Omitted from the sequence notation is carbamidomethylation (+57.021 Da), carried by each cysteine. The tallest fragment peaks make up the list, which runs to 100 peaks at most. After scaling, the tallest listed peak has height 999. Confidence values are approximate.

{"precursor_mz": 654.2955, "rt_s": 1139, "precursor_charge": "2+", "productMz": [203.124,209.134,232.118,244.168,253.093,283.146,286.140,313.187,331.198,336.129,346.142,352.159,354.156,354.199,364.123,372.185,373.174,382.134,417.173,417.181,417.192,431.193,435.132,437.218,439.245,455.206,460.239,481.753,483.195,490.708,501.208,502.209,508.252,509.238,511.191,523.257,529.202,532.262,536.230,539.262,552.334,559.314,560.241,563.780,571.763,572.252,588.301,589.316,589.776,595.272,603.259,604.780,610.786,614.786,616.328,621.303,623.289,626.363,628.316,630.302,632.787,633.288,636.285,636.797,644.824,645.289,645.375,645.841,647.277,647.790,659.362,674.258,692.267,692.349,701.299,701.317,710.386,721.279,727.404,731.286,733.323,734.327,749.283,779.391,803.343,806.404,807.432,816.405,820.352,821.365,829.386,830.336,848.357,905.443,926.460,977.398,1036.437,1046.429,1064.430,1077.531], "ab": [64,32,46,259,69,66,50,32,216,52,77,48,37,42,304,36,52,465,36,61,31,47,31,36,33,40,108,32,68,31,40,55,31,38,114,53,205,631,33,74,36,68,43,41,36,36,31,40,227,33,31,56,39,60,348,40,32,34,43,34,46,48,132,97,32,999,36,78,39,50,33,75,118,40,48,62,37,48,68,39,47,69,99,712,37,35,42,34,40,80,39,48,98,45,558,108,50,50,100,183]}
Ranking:
1. EDHFYGVESPK (99%)
PTMs: none | Monoisotopic mass: 1306.5830 Da | Backbone bonds with an ion: 9 of 10 | Order not fixed by the main ion series: P10-K11
Fragment annotation: 244.168 (y2), 253.093 (int DH), 286.140 (int GVE), 313.187 (y3-H2O), 331.198 (y3), 364.123 (b3-H2O), 373.174 (int GVES), 382.134 (b3), 460.239 (y4), 501.208 (a4), 511.191 (b4-H2O), 523.257 (y9-H2O 2+), 529.202 (b4), 532.262 (y9 2+), 559.314 (y5), 589.776 (y10 2+), 616.328 (y6), 645.289 (prec-H2O 2+), 674.258 (b5-H2O), 692.267 (b5), 749.283 (b6), 779.391 (y7), 830.336 (b7-H2O), 848.357 (b7), 926.460 (y8), 977.398 (b8), 1036.437 (a9), 1046.429 (b9-H2O), 1064.430 (b9)

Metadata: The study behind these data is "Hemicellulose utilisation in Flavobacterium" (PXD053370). The sample originates from Flavobacterium sp. F52. Recorded for this sample: strain: DSM2064 (UW101); material: whole cells; medium: minimal A medium with xyloglucan. Protein digestion was performed with trypsin. MS used: Orbitrap Fusion.